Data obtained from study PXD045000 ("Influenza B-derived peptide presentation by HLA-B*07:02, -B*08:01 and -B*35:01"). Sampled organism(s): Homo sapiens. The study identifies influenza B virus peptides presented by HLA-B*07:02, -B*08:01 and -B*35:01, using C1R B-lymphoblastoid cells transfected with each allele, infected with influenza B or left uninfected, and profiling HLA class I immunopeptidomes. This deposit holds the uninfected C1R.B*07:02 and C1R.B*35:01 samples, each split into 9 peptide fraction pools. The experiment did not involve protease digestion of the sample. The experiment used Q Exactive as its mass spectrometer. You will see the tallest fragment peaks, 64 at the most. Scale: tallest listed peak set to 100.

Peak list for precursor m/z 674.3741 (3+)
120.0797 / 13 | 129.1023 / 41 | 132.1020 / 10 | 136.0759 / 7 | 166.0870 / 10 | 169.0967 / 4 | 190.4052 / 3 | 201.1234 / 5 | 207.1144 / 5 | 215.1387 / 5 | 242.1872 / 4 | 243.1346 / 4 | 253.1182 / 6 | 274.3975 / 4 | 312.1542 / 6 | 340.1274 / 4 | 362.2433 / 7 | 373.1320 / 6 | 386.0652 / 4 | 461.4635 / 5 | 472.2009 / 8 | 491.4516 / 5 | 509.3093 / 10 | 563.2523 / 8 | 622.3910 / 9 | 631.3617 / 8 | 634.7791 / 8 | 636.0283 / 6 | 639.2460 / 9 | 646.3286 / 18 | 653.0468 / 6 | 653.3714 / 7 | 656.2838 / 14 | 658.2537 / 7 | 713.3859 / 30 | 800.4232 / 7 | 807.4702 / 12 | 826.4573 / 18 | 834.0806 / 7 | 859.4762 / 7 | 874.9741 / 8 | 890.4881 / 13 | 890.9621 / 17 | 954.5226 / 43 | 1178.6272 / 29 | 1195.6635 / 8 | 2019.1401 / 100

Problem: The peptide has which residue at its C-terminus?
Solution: Lysine, symbol K.

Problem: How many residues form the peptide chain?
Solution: The peptide is 17 residues long.

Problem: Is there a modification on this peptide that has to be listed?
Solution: Yes, it is modified: oxidation on M10.

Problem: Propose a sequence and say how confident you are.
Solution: IKEDQVIQLM(ox)NAIFSKK
Estimated probability: 0.99
Runners-up: nothing close

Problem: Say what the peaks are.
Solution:
* 120.0797 = immonium F
* 129.1023 = y1-18
* 242.1872 = b2
* 362.2433 = y3
* 509.3093 = y4
* 622.3910 = y5
* 653.0468 = precursor-64(3+)
* 713.3859 = b6
* 807.4702 = y7
* 826.4573 = b7
* 954.5226 = b8
* 1178.6272 = y10-17
* 1195.6635 = y10

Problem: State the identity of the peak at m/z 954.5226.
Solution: m/z 954.5226 is identified as b8, representing the first 8 residues (IKEDQVIQ), charge 1+.